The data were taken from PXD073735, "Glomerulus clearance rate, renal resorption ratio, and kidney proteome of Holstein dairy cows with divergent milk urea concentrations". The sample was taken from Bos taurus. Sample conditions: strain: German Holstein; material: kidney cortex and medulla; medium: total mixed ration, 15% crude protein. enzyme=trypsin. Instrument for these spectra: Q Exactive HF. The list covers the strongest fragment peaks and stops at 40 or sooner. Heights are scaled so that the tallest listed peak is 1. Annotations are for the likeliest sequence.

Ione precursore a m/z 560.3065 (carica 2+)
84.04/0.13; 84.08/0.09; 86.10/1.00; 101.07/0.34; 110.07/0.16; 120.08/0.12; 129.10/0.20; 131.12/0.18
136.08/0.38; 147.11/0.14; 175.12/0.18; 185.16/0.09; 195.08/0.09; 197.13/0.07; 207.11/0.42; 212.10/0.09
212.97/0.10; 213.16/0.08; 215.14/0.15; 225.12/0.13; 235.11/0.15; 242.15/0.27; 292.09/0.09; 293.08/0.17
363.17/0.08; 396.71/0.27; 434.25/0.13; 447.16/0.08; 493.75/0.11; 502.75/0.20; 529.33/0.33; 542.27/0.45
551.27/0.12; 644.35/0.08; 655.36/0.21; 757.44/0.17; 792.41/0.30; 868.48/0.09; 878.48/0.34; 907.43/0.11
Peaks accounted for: 84.04 imm(Q-NH3), 84.08 imm(K-NH3), 86.10 imm(L/I), 101.07 imm(Q), 129.10 y1-H2O, 136.08 imm(Y), 147.11 y1, 207.11 a2, 235.11 b2, 363.17 b3, 434.25 y8-H2O(2+), 529.33 y5, 757.44 y7, 868.48 y8-NH3
Proposed sequence: AYQIDPTLAK
Estimated probability: 99%
Modifications: none | Molecular formula: C51H82N12O16 | Precursor error: +1.1 ppm | Matched intensity: 46% | From protein: Activating signal cointegrator 1 complex subunit 3 (ascc3, E1BNG3) | Order not shown by the fragments: A1-Y2, I4-D5, P6-A9